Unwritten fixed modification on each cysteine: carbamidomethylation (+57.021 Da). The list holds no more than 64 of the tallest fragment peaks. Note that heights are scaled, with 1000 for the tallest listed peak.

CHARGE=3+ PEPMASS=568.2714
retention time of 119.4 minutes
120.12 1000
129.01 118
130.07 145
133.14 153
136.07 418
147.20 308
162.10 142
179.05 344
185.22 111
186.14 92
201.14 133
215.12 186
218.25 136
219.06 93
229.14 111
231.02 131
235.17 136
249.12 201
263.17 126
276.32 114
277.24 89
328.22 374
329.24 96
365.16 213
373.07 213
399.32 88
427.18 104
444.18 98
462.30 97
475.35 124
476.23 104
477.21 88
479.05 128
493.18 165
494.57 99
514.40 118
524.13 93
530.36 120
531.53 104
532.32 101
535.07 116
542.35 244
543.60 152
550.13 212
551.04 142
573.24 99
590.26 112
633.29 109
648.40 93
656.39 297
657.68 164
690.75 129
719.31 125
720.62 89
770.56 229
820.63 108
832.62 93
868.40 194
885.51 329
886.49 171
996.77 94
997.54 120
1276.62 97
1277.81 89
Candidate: VDLVDFEDNYQFAK (99%)
Chemical formula: C78H111N17O26
Monoisotopic mass: 1701.7886 Da
Precursor mass error: +2.2 ppm
Matched intensity: 45%
Bond coverage: 10 of 13
From protein: Ficolin-2 (FCN2, Q15485)
Species: Homo sapiens
Observed mass: 1701.792 Da
Residues the ladder does not order: V1-D2, F6-E7, D8-N9
Matched peaks: immonium F at 120.12 | immonium Y at 136.07 | b3 at 328.22 | y7 at 885.51 | y1 at 147.20 | y5 at 656.39 | b5 at 542.35 | y3 at 365.16 | y7-NH3 at 868.40 | b2 at 215.12 | y7 iso1 at 886.49 | y4 at 493.18 | y2 at 218.25 | y2-NH3 at 201.14 | y4-H2O at 475.35 | b4 at 427.18 | y10 at 1276.62 | y10 iso1 at 1277.81 | a4 at 399.32

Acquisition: Taxon: Homo sapiens. The sample: material: neuron-derived exosomes from blood plasma; extract: L1CAM immunocapture, S-trap tryptic digest. The digesting enzyme was trypsin. Mass spectrometer Orbitrap Fusion, fragmentation HCD. Fragment masses are of low resolution, good to about 0.5 m/z.